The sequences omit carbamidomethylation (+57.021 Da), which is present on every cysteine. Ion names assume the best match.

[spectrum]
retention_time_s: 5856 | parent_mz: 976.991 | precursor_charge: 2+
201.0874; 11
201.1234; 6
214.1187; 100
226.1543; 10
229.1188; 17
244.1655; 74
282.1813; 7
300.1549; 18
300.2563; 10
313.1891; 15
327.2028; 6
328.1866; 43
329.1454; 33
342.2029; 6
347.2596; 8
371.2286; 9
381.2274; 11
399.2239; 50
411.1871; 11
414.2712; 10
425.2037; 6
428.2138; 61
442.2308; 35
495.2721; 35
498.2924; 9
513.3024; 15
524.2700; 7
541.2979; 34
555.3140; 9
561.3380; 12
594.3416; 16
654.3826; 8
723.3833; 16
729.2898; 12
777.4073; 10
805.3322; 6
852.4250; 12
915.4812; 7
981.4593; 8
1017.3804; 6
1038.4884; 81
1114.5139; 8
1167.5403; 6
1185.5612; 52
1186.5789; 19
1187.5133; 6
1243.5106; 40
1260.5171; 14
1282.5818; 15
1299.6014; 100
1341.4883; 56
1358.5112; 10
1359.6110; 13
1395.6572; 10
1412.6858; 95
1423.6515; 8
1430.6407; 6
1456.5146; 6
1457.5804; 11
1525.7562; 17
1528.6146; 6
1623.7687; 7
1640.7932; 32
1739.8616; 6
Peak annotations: [(381.2274, "y3 +TEK(+4)"), (495.2721, "y4 +N"), (594.3416, "y5 +V"), (723.3833, "y6 +E"), (852.4250, "y7 +E"), (981.4593, "y8 +E"), (1038.4884, "y9 +G"), (1185.5612, "y10 +F"), (1299.6014, "y11 +N"), (1412.6858, "y12 +I"), (1525.7562, "y13 +I"), (1640.7932, "y14 +D"), (1739.8616, "y15 +V"), (214.1187, "b2 +VN"), (313.1891, "b3 +V"), (428.2138, "b4 +D"), (541.2979, "b5 +I"), (654.3826, "b6 +I"), (1167.5403, "y10-H2O"), (1282.5818, "y11-NH3"), (1395.6572, "y12-NH3"), (1623.7687, "y14-NH3"), (411.1871, "b4-NH3"), (524.2700, "b5-NH3"), (513.3024, "a5"), (201.1234, "internal DI-CO"), (229.1188, "internal DI"), (328.1866, "internal VDI"), (329.1454, "internal NVD"), (342.2029, "internal DII"), (442.2308, "internal NVDI")]
Assignment: VNVDIINFGEEEVNTEK(+4) (99%)
Mods: a SILAC label on K17
Theoretical neutral mass: 1951.9677 Da
Matched intensity: 65%
Bond coverage: 13 of 16
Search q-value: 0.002
Precursor neutral mass: 1951.967 Da
Order not fixed by the main ion series: V1-N2, T15-K17

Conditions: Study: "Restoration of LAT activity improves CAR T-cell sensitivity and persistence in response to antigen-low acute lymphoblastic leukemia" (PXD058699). Organism of origin: Homo sapiens. Sample conditions: strain: Jurkat (CD22BBz CAR clone) co-incubated with NALM6; material: cells; time: 15 min co-incubation; extract: phosphopeptides (TiO2 and Fe-NTA enrichment); fraction: high pH fraction 5. enzyme=trypsin. The mass spectrometer used was Q Exactive HF-X, with HCD as the fragmentation method.